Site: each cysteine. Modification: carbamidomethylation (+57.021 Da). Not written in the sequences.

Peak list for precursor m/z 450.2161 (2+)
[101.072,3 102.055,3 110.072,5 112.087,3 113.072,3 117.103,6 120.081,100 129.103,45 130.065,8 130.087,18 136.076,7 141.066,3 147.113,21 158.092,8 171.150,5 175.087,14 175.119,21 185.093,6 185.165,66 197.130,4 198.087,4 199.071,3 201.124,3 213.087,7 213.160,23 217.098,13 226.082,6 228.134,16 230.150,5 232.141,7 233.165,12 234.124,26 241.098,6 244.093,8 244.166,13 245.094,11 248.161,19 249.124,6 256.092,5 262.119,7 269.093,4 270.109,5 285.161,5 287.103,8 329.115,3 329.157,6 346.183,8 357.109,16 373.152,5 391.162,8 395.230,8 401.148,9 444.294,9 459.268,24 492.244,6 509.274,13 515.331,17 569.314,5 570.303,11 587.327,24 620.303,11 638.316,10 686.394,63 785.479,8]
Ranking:
  NFENFTK - 99%
Elemental formula: C41H58N10O13 | Monoisotopic mass: 898.4185 Da | Matched intensity: 38% | Backbone bonds with an ion: 5 of 6 | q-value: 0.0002 | Source protein: Aconitate hydratase, mitochondrial (NCU04280, Q1K789) | Position in protein: 335-341 | Protein's organism: Neurospora crassa | Precursor neutral mass: 898.418 Da
Peak labels:
  102.055 immonium E
  120.081 immonium F
  129.103 y(1)-H2O
  130.087 y(1)-NH3
  147.113 y(1)
  230.150 y(2)-H2O
  234.124 a(2)
  245.094 b(2)-NH3
  248.161 y(2)
  262.119 b(2)
  373.152 b(3)-H2O
  391.162 b(3)
  395.230 y(3)
  492.244 y(4)-NH3
  509.274 y(4)
  620.303 y(5)-H2O
  638.316 y(5)

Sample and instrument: This sample is of Neurospora crassa origin. Experimental condition: strain: FGSC 2489; genotype: wild type; medium: Vogel's salts, pre-grown on 2% sucrose; treatment: D-galacturonic acid + L-rhamnose; dose: 1 mM each; time: 2 minute. The enzyme used for digestion was trypsin. Tandem mass spectra were obtained on Q Exactive.